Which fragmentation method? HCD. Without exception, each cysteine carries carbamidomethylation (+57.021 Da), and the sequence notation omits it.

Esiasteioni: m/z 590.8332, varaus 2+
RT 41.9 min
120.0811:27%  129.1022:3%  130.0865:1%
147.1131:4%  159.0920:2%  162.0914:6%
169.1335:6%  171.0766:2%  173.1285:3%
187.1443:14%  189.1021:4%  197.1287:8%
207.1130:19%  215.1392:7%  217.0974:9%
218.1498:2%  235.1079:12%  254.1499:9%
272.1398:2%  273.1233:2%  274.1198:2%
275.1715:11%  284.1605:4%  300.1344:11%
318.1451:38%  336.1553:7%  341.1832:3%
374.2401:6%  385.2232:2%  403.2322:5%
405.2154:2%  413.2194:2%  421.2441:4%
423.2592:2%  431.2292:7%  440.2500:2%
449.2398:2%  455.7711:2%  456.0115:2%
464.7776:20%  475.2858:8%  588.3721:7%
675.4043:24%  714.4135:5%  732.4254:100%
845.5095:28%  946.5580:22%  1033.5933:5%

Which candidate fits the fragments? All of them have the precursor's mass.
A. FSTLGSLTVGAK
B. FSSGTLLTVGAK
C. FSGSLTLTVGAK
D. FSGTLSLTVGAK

Option: A; peptide: FSTLGSLTVGAK. The matched b and y ions number 15 for A, 9 for B, 9 for C and 10 for D.

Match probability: 99%
What each peak is: 120.0811: immonium F, 129.1022: y1-H2O, 130.0865: y1-NH3, 147.1131: y1, 187.1443: int(TL-CO), 197.1287: int(TL-H2O), 207.1130: a2, 215.1392: int(TL), 217.0974: b2-H2O, 218.1498: y2, 235.1079: b2, 275.1715: y3, 318.1451: b3-H2O, 336.1553: b3, 374.2401: y4, 421.2441: a4, 423.2592: y9^2, 431.2292: b4-H2O, 449.2398: b4, 464.7776: y10-H2O^2, 475.2858: y5, 588.3721: y6, 675.4043: y7, 714.4135: y8-H2O, 732.4254: y8, 845.5095: y9, 946.5580: y10, 1033.5933: y11